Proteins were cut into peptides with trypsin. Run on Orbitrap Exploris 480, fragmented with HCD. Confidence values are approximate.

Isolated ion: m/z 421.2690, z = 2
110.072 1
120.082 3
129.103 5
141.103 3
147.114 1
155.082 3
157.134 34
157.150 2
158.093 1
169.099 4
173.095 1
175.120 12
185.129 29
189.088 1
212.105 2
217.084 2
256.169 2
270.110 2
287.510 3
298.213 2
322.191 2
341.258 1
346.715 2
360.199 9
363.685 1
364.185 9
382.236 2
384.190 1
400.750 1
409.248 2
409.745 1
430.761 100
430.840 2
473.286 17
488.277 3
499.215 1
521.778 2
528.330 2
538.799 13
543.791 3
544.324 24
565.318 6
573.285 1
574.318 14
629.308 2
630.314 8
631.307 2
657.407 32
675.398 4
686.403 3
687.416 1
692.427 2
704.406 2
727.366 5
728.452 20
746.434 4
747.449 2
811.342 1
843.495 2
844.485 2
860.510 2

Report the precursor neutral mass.
840.523 Da. Working: subtract the proton mass 1.00728 from the m/z, then multiply by 2.

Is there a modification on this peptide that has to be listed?
The answer is no.

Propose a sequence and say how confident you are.
1. IALALGQR (very high, 99%)

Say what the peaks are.
157.134: a2
158.093: y1-NH3
175.120: y1
185.129: b2
256.169: int ALA
298.213: b3
360.199: y3
473.286: y4
544.324: y5
657.407: y6
728.452: y7

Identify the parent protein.
XRE family transcriptional regulator (C3Y92_09040, A0A4V0YQS9, Solidesulfovibrio carbinolicus), residues 53 to 60.

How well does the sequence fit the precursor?
+6.3 ppm, based on a calculated m/z of 421.2663.